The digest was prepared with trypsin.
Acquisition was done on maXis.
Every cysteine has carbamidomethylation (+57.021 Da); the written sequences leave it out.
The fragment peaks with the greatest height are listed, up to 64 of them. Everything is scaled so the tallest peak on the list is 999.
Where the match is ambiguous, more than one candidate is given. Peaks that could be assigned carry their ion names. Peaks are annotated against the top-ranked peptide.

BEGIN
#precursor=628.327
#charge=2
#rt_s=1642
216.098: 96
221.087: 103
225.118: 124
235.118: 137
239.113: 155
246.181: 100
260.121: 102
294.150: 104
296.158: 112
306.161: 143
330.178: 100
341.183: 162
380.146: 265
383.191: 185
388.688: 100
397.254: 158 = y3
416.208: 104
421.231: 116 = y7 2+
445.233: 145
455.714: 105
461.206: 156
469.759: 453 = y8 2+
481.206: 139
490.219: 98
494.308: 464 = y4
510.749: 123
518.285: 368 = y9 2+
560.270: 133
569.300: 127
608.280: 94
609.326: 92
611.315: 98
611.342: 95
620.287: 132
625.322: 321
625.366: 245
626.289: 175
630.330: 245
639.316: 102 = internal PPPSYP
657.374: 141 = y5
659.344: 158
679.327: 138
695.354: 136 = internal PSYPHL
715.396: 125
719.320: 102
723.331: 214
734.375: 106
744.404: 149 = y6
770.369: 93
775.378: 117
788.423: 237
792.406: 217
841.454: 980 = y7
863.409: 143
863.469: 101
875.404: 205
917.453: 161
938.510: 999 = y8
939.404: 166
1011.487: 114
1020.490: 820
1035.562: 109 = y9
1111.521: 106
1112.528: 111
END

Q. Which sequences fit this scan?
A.
* YGPPPSYPHLK (99%)

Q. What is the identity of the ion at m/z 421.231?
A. m/z 421.231 = y7 2+; the last 7 residues (PSYPHLK), charge 2+.

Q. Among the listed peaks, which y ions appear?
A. y3, y4, y5, y6, y7, y8 and y9.

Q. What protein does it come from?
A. Spliceosome associated protein-like (F17L22.120, Q9SVT1), residues 413 to 423; number of other genes with the same peptide: 3.